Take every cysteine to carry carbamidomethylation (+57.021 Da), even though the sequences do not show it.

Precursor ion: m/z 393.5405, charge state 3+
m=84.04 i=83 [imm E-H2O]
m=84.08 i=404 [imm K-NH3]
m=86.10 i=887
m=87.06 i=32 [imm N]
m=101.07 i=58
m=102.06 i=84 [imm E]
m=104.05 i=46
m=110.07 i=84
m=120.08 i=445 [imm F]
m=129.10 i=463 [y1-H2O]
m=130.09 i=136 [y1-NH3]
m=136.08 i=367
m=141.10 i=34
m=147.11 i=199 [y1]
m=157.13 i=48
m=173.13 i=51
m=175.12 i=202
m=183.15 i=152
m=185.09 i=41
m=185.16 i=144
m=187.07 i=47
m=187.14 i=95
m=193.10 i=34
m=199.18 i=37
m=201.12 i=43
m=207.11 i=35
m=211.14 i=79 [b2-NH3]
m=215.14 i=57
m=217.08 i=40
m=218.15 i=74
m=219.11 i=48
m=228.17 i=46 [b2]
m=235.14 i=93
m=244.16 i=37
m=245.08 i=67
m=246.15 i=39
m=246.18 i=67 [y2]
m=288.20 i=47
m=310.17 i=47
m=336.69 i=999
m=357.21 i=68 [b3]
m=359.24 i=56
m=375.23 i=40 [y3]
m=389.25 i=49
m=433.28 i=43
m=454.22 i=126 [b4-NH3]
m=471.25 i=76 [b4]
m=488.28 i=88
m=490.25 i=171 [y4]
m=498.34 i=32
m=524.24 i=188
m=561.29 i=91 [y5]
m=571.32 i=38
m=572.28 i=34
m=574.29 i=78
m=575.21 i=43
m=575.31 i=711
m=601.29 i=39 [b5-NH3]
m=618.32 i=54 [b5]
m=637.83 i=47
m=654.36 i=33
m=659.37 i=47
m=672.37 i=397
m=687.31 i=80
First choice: KVENFADEVK (99%)
Mods: none
Calculated monoisotopic mass: 1177.5979 Da
Precursor mass error: +1.5 ppm
Explained intensity: 31%
Cleavages seen: 8 of 9
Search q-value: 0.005

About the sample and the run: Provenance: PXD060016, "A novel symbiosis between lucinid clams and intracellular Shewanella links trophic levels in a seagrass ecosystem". Peptides were produced with trypsin as the protease. How were the spectra acquired? On Q Exactive HF, using HCD.